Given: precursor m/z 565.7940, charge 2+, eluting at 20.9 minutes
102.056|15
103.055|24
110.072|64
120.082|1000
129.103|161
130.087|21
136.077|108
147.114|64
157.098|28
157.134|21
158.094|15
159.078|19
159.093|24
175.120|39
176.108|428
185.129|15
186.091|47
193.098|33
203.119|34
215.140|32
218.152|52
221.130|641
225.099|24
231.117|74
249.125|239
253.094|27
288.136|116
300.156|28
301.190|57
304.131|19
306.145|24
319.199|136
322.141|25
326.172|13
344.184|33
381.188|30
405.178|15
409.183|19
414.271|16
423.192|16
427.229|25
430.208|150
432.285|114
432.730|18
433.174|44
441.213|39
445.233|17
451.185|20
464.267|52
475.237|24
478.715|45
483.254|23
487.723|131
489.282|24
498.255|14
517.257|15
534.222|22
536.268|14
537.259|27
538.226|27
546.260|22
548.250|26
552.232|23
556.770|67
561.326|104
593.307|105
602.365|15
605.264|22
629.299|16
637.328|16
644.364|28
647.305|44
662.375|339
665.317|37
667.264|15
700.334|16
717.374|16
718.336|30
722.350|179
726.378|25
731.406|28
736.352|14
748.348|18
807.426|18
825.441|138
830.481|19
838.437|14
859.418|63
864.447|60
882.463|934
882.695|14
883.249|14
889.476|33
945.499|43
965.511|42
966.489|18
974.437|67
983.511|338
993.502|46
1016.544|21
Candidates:
* FTGYTELTAK - 99%
Calculated monoisotopic mass: 1129.5655 Da
Error: +7.0 ppm
Cleavages seen: 9 of 9
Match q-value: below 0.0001
Source protein: Alanine--tRNA ligase (alaS, A0A4P6HHZ8)
Residues: 462-471
Neutral mass: 1129.573 Da
Residues the ladder does not order: none
Fragment ions: [(102.06, "E immonium"), (120.08, "F immonium"), (129.10, "y1-H2O"), (130.09, "y1-NH3"), (136.08, "Y immonium"), (147.11, "y1"), (159.08, "int. TG"), (215.14, "int. LT"), (218.15, "y2"), (221.13, "a2"), (231.12, "b2-H2O"), (249.13, "b2"), (288.14, "b3-H2O"), (301.19, "y3-H2O"), (304.13, "int. TGY-H2O"), (306.15, "b3"), (319.20, "y3"), (322.14, "int. TGY"), (326.17, "int. TEL-H2O"), (344.18, "int. TEL"), (414.27, "y4-H2O"), (423.19, "int. TGYT"), (432.29, "y4"), (432.73, "y8-H2O++"), (445.23, "int. TELT"), (451.19, "int. GYTE"), (483.25, "y9-H2O++"), (561.33, "y5"), (644.36, "y6-H2O"), (662.38, "y6"), (807.43, "y7-H2O"), (825.44, "y7"), (864.45, "y8-H2O"), (882.46, "y8"), (966.49, "y9-NH3"), (983.51, "y9")]

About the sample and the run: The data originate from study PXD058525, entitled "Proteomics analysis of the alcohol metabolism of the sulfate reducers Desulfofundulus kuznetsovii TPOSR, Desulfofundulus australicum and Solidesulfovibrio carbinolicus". The proteins were cleaved with trypsin. Data were collected with HCD fragmentation on Orbitrap Exploris 480.